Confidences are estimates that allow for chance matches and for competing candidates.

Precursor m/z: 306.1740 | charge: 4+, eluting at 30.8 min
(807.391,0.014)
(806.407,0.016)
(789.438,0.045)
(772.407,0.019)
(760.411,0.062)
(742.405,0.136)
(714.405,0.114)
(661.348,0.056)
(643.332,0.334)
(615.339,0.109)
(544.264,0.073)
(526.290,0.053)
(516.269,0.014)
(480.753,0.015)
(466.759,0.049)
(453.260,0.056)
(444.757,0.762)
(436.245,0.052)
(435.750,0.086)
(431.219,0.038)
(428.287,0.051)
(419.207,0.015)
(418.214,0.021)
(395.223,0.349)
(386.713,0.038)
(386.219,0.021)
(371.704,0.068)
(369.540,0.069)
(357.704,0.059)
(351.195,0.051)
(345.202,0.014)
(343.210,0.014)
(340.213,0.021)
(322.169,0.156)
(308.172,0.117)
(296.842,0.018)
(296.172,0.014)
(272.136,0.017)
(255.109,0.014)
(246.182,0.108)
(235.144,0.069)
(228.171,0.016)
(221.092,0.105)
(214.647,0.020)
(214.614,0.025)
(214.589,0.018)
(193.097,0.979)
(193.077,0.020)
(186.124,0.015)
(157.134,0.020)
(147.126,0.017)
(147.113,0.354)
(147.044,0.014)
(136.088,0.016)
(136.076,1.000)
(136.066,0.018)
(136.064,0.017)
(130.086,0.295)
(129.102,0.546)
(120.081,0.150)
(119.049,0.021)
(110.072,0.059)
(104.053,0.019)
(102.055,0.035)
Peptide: LGYVSRYHVK - 98%
Modified residues: none
Matched intensity: 70%
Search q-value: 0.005
Species: Mus musculus
Residues the ladder does not order: L1-G2, S5-H8
Peaks accounted for:
110.072 → immonium H
129.102 → y1-H2O
130.086 → y1-NH3
136.076 → immonium Y
147.113 → y1
193.097 → GY-CO internal
221.092 → GY internal
228.171 → y2-H2O
246.182 → y2
296.842 → y7(3+)
343.210 → VSR internal
351.195 → y8(3+)
386.219 → y6-H2O(2+)
386.713 → y6-NH3(2+)
395.223 → y6(2+)
435.750 → y7-H2O(2+)
436.245 → y7-NH3(2+)
444.757 → y7(2+)
526.290 → y8(2+)
544.264 → SRYH internal
772.407 → y6-NH3
789.438 → y6

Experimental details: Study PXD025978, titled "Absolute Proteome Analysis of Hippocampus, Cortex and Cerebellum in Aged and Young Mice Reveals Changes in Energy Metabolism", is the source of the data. The biological source of the sample is Mus musculus. Sample details: strain: C57BL/10J; extract: SDS lysate, MED FASP LysC and trypsin digest. Proteolysis was carried out with trypsin. The instrument was Q Exactive HF, and the fragmentation method was HCD.